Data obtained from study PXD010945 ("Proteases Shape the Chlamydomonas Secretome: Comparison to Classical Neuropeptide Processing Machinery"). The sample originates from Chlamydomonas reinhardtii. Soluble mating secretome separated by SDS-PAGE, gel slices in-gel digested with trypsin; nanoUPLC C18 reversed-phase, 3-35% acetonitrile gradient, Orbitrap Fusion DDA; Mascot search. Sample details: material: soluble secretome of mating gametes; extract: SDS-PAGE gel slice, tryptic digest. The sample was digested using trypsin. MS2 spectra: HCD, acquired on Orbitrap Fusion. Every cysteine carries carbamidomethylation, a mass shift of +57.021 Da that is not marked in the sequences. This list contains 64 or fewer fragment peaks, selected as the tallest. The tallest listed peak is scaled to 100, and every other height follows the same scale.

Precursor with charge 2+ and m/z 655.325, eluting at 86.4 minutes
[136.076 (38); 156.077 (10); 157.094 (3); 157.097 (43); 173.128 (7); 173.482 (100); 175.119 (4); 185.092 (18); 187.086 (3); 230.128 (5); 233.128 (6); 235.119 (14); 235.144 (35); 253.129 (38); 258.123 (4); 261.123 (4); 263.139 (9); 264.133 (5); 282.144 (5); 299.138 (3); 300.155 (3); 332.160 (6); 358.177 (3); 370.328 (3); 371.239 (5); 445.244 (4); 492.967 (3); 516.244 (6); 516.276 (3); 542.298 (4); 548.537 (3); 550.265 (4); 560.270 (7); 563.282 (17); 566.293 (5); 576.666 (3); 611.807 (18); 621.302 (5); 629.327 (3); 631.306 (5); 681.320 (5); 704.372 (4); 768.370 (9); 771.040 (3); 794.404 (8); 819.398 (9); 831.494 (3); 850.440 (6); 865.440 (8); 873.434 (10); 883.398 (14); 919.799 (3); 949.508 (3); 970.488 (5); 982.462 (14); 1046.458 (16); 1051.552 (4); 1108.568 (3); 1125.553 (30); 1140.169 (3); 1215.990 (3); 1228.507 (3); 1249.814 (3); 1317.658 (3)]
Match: SPPYALDALEPH, 0.99
Formula: C60H88N14O19; Theoretical neutral mass: 1308.6350 Da; Cleavages seen: 9 of 11; Order not fixed by the main ion series: A8-E10
Ion assignments:
ion	m/z
imm. Y	136.076
y1	156.077
a2	157.097
b2	185.092
int PY-CO	233.128
y2-H2O	235.119
y2	253.129
int PY	261.123
b3-H2O	264.133
b3	282.144
int ALD	300.155
y6-H2O 2+	332.160
int PPY	358.177
int PYAL	445.244
b5	516.244
int PPYAL	542.298
int PYALD	560.270
y10 2+	563.282
y5	566.293
y11 2+	611.807
b6	629.327
int PYALDA	631.306
y6	681.320
y7	794.404
y8	865.440
y10	1125.553